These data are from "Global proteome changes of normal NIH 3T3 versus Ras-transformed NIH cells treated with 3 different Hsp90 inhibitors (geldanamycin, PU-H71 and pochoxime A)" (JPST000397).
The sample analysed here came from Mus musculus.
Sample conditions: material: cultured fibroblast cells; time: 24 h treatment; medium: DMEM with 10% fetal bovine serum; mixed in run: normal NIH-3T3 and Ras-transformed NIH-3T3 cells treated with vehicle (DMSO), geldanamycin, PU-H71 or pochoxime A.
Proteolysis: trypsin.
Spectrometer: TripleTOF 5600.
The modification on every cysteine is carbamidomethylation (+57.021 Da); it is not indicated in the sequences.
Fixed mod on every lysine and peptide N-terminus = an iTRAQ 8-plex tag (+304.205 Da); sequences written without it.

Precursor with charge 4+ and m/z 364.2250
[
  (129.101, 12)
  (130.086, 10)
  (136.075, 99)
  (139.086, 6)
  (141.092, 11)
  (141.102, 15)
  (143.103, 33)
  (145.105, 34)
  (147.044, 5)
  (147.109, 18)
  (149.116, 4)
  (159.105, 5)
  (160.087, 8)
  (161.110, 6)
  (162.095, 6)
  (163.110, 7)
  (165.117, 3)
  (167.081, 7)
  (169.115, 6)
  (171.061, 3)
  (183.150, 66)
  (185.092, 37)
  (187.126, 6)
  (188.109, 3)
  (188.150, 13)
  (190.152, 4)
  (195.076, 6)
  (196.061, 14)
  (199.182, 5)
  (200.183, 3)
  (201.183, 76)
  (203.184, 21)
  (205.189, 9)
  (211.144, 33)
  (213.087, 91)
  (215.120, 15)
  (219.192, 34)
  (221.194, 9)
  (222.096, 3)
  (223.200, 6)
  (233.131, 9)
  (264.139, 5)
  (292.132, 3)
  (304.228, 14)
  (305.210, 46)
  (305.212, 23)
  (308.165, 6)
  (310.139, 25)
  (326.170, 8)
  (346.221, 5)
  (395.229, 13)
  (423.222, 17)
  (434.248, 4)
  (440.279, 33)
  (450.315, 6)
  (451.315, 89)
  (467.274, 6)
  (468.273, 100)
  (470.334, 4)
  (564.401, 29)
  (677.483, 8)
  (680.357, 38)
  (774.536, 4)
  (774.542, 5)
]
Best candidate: YPDPLIK, 99%
Modifications: only the fixed ones
Chemical formula: C55[13C]14H112N14[15N]2O17
Theoretical neutral mass: 1452.8802 Da
Mass error: -6.4 ppm
Explained intensity: 38%
Backbone bonds with an ion: 5 of 6
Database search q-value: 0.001
Measured neutral mass: 1452.871 Da
Annotation:
136.075: imm(Y)
305.212: intact tag
310.139: internal PDP
326.170: internal DPL
423.222: internal PDPL
440.279: a(1)
451.315: y(1)
468.273: b(1)
564.401: y(2)
677.483: y(3)
680.357: b(3)
774.542: y(4)